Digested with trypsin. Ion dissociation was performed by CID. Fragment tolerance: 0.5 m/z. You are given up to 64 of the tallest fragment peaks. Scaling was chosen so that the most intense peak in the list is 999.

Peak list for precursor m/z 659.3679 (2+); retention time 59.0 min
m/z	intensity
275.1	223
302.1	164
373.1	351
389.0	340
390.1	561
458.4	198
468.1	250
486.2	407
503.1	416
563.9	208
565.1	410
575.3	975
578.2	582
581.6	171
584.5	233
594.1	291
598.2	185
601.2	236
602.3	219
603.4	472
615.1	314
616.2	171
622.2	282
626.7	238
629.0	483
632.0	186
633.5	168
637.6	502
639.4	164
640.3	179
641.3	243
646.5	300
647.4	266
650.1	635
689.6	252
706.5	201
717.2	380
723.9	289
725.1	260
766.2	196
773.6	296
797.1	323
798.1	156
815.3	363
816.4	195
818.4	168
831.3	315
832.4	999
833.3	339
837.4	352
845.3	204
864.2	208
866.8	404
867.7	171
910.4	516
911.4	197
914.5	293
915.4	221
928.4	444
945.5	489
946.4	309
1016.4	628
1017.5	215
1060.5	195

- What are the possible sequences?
  EKDIVSKEIEK
Certainty: 90%
Also possible: none found

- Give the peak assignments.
  373.1 b3, 468.1 b4-18, 486.2 b4, 650.1 prec-18^2+, 832.4 y7, 833.3 y7 isotope, 945.5 y8, 946.4 y8 isotope, 1060.5 y9